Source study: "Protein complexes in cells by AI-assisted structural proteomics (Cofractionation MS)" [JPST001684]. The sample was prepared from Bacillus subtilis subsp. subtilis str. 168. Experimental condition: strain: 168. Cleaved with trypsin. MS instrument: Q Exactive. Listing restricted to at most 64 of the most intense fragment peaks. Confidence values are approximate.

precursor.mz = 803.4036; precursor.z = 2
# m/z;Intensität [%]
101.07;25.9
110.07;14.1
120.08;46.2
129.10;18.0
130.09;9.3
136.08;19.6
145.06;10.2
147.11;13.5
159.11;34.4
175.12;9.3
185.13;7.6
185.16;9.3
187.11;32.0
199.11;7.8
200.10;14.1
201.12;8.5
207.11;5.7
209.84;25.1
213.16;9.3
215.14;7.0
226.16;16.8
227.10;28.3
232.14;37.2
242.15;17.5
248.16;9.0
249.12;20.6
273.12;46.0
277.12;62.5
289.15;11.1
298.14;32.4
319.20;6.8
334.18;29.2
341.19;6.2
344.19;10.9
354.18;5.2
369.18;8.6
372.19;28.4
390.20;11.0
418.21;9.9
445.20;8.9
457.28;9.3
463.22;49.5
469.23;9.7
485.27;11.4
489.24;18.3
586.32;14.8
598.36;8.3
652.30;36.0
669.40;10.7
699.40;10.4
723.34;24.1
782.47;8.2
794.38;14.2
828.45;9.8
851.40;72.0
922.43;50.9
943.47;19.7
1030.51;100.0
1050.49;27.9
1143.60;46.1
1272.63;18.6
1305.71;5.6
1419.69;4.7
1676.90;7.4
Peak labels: 147.11 [y1 +K]; 248.16 [y2 +T]; 319.20 [y3 +A]; 586.32 [y6 +N(-17.03)GL]; 699.40 [y7 +I]; 828.45 [y8 +E]; 943.47 [y9 +D]; 1030.51 [y10 +S]; 1143.60 [y11 +I]; 1272.63 [y12 +E]; 1419.69 [y13 +F]; 187.11 [b2 +SV]; 334.18 [b3 +F]; 463.22 [b4 +E]; 129.10 [y1-18]; 130.09 [y1-17]; 445.20 [b4-18]; 159.11 [a2]; 242.15 [int. GLA]; 372.19 [int. FEI-18]; 390.20 [int. FEI]; 120.08 [imm(F)]
Peptide candidates: {"SVFEISDEIN(-17.03)GLATK": 0.70}